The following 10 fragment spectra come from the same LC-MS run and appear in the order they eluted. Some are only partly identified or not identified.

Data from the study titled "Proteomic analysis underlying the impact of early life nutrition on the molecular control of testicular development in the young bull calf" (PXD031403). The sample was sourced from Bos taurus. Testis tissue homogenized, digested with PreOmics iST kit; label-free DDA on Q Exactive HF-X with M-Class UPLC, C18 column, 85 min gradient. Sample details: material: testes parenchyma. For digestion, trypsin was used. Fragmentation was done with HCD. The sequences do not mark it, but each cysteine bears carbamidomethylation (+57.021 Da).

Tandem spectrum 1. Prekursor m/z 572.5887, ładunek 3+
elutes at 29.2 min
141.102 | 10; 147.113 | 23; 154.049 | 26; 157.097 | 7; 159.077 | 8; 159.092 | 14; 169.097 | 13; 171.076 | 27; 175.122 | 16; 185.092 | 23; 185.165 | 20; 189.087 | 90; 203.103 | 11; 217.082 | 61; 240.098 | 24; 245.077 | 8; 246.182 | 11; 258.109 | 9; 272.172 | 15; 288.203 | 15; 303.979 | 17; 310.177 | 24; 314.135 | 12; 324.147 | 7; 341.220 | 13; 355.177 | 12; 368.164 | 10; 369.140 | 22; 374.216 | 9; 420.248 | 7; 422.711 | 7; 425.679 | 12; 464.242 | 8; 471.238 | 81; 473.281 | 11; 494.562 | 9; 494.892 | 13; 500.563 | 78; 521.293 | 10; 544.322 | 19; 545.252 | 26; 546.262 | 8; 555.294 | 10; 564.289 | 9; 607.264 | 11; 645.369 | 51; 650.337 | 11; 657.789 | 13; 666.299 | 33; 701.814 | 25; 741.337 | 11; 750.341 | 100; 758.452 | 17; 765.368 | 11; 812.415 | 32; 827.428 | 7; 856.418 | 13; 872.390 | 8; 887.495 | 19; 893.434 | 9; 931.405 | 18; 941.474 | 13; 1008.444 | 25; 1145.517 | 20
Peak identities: y1 147.11; immonium W 159.09; a2 189.09; b2 217.08; y2 246.18; b3 314.14; int. PAW 355.18; y4 420.25; y13^3+ 500.56; y5 521.29; int. PAWHD 607.26; y6 650.34; y11-17^2+ 657.79; y11^2+ 666.30; y12^2+ 701.81; y13-18^2+ 741.34; y13^2+ 750.34; y7 765.37; y8 893.43; y9 1008.44; y10 1145.52
Putative IDs:
#1 SEPAWHDQDETSSVK (prob. 99%)

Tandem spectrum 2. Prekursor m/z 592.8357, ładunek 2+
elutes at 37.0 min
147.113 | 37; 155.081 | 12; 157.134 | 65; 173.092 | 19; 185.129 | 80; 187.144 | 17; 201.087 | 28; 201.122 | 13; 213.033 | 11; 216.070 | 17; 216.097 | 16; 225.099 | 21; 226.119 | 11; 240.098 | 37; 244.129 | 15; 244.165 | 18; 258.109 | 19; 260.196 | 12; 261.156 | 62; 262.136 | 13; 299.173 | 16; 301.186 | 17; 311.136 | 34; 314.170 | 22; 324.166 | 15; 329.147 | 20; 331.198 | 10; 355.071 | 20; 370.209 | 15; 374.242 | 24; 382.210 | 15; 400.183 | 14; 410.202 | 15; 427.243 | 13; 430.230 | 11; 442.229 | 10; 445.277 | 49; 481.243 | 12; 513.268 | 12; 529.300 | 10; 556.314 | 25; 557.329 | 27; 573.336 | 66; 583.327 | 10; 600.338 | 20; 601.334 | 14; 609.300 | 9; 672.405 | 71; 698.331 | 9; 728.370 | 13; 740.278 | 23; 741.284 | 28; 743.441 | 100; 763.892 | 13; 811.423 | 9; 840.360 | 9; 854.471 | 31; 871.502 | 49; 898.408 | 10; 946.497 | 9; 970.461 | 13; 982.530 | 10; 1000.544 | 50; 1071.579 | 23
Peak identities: y1 147.11; a2 157.13; int. AE-28 173.09; b2 185.13; int. AE 201.09; int. EQ-18 240.10; y2-17 244.13; int. EQ 258.11; y2 261.16; int. QAV 299.17; int. AEQ-18 311.14; b3 314.17; int. AEQ 329.15; int. AVQA 370.21; y3 374.24; int. AEQA 400.18; b4 442.23; y4 445.28; b5 513.27; y5-17 556.31; y5 573.34; y6 672.41; y7 743.44; y8-17 854.47; y8 871.50; y9-18 982.53; y9 1000.54; y10 1071.58
Putative IDs:
#1 LAEQAVQAINK (prob. 99%)

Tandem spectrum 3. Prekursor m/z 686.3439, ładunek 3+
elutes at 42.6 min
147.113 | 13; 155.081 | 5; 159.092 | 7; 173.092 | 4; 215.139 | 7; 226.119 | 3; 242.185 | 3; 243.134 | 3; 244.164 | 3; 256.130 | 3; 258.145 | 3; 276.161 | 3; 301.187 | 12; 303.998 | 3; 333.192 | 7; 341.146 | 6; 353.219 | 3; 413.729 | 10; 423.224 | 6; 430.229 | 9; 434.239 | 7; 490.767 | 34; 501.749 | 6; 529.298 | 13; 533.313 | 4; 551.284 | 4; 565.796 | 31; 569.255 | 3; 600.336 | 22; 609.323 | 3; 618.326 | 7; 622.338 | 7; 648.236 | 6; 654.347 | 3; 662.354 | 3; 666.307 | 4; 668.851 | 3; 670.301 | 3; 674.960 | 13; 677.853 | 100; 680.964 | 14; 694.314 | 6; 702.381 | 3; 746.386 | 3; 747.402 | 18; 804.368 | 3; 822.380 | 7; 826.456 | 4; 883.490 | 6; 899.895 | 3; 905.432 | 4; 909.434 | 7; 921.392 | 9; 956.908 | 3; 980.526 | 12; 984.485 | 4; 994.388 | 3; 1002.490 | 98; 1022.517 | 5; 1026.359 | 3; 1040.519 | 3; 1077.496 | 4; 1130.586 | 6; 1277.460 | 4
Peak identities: b3 226.12; y8^2+ 413.73; y10^2+ 490.77; y13-18^2+ 609.32; y13^2+ 618.33; b9 694.31; b11-18 804.37; b11 822.38; y8 826.46; y10 980.53; b14 1077.50
Putative IDs:
#1 GAPGADGPAGAPGTPGPQGIAGQR (prob. 90%)

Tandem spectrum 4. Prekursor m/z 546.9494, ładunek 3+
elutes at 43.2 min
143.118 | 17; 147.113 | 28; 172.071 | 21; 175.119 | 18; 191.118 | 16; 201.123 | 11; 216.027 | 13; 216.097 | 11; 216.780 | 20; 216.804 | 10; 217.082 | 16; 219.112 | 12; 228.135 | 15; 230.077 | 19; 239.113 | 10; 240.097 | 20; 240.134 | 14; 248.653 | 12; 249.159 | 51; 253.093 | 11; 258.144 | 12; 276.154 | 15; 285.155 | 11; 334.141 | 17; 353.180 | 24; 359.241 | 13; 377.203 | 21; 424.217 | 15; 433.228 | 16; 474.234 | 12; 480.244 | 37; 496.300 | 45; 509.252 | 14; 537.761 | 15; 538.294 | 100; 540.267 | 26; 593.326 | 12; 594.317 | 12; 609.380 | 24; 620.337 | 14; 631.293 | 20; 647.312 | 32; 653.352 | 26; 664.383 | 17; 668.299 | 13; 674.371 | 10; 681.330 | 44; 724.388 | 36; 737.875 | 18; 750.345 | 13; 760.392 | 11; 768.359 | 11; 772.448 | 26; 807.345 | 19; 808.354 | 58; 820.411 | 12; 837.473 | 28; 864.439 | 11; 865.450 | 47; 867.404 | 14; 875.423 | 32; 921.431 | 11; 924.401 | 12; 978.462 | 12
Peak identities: y1 175.12; b2 201.12; y4^2+ 248.65; y3 359.24; y13^3+ 480.24; y4 496.30; y14^3+ 509.25; y5 609.38; b7 668.30; y6 772.45; b9 867.40
Putative IDs:
#1 LSHDGTGAQYLHLAR (prob. 90%)
Probably co-isolated: FADLSEAANR (2+, m/z 547.27): b2 219.11; b3 334.14; y6 647.31; y7 760.39; y8 875.42

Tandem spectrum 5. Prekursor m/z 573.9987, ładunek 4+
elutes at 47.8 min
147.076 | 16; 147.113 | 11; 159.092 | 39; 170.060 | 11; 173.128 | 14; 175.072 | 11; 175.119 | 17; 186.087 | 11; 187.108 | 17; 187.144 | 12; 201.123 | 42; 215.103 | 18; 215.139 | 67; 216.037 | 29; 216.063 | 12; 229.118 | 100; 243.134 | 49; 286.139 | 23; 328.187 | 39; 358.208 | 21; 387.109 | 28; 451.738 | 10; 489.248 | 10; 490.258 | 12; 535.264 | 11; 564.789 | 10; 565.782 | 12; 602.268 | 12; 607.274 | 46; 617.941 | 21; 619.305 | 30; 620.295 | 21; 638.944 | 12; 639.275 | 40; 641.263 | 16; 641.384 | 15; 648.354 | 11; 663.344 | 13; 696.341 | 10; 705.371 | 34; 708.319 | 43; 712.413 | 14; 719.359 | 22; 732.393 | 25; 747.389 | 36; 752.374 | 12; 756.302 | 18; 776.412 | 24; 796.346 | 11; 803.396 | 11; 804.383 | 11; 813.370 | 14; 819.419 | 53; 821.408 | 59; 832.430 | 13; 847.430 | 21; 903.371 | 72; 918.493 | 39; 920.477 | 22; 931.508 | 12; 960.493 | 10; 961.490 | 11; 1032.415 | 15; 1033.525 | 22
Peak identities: a2 147.08; immonium W 159.09; b2 175.07; y1 175.12; y15^3+ 602.27; b15^2+ 903.37
Putative IDs:
#1 SSWQEGDHYTCAVM[Oxidation]HEALR (prob. 60%)
Probably co-isolated: DLVLTPEM[Oxidation]SK (2+, m/z 574.80): y1 147.11; b2 229.12; b3 328.19; y5 607.27; y6 708.32; y7 821.41; y8 920.48

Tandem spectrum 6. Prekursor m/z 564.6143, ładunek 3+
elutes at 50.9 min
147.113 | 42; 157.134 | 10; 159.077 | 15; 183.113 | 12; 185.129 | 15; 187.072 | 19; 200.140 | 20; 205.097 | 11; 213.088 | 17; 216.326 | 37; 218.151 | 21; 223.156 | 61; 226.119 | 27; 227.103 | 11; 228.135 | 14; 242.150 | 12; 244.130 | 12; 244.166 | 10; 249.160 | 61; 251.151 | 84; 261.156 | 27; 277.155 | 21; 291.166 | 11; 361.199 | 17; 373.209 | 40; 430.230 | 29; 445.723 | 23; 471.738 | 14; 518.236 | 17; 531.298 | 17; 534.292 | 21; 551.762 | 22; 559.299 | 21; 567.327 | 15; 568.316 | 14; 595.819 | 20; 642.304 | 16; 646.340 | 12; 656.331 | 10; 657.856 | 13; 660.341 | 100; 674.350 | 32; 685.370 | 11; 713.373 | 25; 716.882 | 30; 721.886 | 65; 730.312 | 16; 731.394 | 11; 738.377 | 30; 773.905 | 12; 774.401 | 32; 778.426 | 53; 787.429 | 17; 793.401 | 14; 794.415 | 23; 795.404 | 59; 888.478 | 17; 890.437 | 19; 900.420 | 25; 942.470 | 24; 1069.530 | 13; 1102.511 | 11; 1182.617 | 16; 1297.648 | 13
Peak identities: y1 147.11; a2 249.16; b2 277.16; y3 373.21; y8^2+ 445.72; y10^2+ 551.76; y6 656.33; y8 890.44; y10 1102.51
Putative IDs:
#1 YILAEPDPHAPDPEK (prob. 90%)

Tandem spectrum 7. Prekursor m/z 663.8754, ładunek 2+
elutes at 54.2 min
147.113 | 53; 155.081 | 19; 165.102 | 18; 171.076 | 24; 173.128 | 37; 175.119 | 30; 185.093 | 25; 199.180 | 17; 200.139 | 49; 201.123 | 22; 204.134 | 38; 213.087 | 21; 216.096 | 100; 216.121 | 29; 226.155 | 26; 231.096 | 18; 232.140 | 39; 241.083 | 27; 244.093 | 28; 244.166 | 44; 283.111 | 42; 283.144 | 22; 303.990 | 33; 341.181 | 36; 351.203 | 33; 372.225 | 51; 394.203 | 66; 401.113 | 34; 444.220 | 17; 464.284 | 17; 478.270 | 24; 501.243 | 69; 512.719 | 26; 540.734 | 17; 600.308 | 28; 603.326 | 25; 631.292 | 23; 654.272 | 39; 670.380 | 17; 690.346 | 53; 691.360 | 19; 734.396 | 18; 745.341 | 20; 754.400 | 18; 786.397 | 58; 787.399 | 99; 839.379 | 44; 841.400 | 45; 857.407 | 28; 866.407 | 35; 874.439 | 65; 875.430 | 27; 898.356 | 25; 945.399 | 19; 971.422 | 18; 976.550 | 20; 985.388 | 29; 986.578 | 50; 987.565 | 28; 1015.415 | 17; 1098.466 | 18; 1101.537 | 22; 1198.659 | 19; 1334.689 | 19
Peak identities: y1 147.11; y2 204.13; b2 226.16; b3 341.18; y3 351.20; y4 464.28; b9 976.55; y9 986.58; y11 1198.66
Putative IDs:
#1 KPDPSQPLLFGK (prob. 90%)

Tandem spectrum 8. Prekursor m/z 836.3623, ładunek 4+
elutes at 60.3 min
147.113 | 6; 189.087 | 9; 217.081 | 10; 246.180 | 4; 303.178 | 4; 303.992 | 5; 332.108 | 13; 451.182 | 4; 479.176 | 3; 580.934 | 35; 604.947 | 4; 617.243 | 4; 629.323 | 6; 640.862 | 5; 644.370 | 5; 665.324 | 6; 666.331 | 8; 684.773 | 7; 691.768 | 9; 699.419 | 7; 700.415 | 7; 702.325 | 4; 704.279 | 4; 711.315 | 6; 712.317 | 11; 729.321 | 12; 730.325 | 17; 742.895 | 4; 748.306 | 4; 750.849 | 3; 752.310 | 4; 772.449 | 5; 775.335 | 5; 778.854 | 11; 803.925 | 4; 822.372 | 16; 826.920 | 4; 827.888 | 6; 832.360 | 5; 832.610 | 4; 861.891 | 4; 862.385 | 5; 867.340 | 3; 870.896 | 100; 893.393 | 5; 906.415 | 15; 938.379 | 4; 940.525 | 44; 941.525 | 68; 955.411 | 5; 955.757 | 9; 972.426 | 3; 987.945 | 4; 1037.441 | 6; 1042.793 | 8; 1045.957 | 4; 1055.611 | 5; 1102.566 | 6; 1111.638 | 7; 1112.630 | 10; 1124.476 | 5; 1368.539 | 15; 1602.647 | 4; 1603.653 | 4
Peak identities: y1 147.11; a2 189.09; b2 217.08; y2 246.18; b3 332.11; a4 451.18; b4 479.18; y16^3+ 580.93; b12^2+ 684.77; b7 752.31; y7 772.45; y14^2+ 778.85; y15^2+ 822.37; y16-18^2+ 861.89; b8-18 862.39; y16^2+ 870.90; y24^3+ 893.39; y17^2+ 906.42; y26^3+ 955.41; y18^2+ 987.95; y28^3+ 1042.79; b10 1124.48; b12 1368.54; b14 1602.65; b14 isotope 1603.65
Putative IDs:
#1 SEDFSVSKEDEDYAPSGGECHEDAVNELVK (prob. 90%)

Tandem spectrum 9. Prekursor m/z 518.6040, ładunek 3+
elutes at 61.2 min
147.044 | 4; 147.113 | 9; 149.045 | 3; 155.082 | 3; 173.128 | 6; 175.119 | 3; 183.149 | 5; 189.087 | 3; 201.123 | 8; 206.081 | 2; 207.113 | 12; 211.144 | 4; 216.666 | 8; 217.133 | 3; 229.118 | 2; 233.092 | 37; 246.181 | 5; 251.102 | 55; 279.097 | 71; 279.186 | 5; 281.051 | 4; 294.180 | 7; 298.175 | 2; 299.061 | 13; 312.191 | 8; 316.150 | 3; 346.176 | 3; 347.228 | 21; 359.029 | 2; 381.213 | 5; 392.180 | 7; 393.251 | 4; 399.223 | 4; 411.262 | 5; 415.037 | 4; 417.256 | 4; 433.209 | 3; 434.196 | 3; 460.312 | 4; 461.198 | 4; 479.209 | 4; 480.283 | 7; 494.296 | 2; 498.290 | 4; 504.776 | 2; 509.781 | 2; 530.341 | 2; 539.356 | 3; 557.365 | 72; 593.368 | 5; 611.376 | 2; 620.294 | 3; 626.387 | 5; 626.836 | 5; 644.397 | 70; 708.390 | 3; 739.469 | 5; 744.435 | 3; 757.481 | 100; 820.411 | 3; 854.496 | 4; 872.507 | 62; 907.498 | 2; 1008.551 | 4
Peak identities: b2-18 155.08; y1 175.12; y4 417.26; y9^2+ 504.78; y5 530.34; y11^2+ 626.84; y7 744.44; y8 907.50; y9 1008.55
Putative IDs:
#1 ATEPFTYDVIGGKR (prob. 90%)
Probably co-isolated: YDLSPITVK (2+, m/z 518.29): y1 147.11; y2 246.18; b2 279.10; y3 347.23; b3 392.18; y4 460.31; y5 557.37; y6 644.40; y7 757.48; y8 872.51

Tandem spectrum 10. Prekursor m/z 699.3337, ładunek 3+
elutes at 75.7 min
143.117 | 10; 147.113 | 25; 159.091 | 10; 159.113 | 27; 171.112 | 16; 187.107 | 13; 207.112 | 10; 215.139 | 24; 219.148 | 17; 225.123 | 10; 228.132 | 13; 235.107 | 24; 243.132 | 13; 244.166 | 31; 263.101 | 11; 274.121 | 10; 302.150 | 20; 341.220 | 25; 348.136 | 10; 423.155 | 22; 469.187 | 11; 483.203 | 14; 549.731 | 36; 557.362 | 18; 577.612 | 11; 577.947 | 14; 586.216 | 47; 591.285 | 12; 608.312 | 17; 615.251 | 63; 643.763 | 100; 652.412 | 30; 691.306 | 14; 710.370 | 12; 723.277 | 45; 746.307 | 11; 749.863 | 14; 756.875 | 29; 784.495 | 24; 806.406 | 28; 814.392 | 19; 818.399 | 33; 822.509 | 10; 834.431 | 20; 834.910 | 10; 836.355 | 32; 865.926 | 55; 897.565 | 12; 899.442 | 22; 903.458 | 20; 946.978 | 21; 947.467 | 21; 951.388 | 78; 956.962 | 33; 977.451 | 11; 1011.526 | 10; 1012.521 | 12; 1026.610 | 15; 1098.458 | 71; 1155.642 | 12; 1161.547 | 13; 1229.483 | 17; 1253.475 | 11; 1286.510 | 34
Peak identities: y1 147.11; a2 207.11; b2 235.11; y2 244.17; b3-18 348.14; y16^2+ 865.93; b9-18 977.45
Putative IDs:
#1 FSMPGFKAEGPDM[Oxidation]DVNLPK (prob. 90%)